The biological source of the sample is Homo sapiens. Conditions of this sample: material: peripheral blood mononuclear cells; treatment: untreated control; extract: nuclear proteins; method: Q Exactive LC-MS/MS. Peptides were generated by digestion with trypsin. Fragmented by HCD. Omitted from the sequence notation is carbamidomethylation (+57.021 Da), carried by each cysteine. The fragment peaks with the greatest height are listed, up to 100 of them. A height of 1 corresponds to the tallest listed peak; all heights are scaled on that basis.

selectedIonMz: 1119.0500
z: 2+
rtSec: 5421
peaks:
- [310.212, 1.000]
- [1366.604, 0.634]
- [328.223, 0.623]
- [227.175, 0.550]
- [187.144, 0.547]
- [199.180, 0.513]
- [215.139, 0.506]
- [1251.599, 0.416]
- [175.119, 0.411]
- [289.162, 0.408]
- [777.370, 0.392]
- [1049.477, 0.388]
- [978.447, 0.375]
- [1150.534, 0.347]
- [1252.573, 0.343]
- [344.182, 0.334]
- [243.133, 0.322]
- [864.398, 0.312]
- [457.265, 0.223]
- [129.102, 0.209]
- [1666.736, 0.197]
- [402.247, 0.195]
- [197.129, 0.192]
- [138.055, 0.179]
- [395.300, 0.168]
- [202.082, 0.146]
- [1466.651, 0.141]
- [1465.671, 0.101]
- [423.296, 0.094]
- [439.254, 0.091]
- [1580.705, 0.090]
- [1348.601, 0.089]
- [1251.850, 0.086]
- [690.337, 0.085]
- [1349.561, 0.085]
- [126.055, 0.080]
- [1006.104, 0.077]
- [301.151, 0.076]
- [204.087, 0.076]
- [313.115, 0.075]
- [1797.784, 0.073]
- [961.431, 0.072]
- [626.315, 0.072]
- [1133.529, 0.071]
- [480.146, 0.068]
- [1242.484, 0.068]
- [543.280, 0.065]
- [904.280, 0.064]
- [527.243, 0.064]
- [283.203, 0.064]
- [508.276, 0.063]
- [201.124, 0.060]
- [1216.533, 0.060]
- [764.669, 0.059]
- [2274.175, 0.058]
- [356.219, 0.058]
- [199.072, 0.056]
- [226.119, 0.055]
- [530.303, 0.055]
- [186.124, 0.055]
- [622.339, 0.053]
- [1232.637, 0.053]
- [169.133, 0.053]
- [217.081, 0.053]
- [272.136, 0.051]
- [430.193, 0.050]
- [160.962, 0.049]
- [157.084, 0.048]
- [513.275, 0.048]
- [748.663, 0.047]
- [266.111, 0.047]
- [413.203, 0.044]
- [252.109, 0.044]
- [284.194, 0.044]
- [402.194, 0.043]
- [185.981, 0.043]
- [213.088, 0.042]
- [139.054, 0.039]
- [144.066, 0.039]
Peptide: ILTLESNVDTTANSSCQINR with an M+1 precursor 0.90
Mods: only the fixed ones; Formula: C90H154N28O36S; Monoisotopic mass: 2235.0801 Da; Source protein: Striatin (STRN, O43815); Location: 650-669; Observed mass: 2236.085 Da (M+1 peak); Order not fixed by the main ion series: L4-E5, S6-N7, D9-T10
Assignments: 175.119 [y1] | 187.144 [internal-LT-CO] | 197.129 [internal-LT-H2O] | 199.072 [internal-ES-H2O] | 199.180 [a2] | 202.082 [internal-SN] | 215.139 [internal-LT] | 217.081 [internal-ES] | 227.175 [b2] | 243.133 [internal-LE] | 272.136 [y2-NH3] | 289.162 [y2] | 301.151 [internal-SNV] | 310.212 [b3-H2O] | 328.223 [b3] | 344.182 [internal-TLE] | 402.247 [y3] | 423.296 [b4-H2O] | 430.193 [internal-ESNV] | 457.265 [internal-LTLE] | 513.275 [y4-NH3] | 530.303 [y4] | 690.337 [y5] | 777.370 [y6] | 864.398 [y7] | 978.447 [y8] | 1049.477 [y9] | 1150.534 [y10] | 1348.601 [y12-H2O] | 1349.561 [y12-NH3] | 1366.604 [y12] | 1465.671 [y13] | 1666.736 [y15]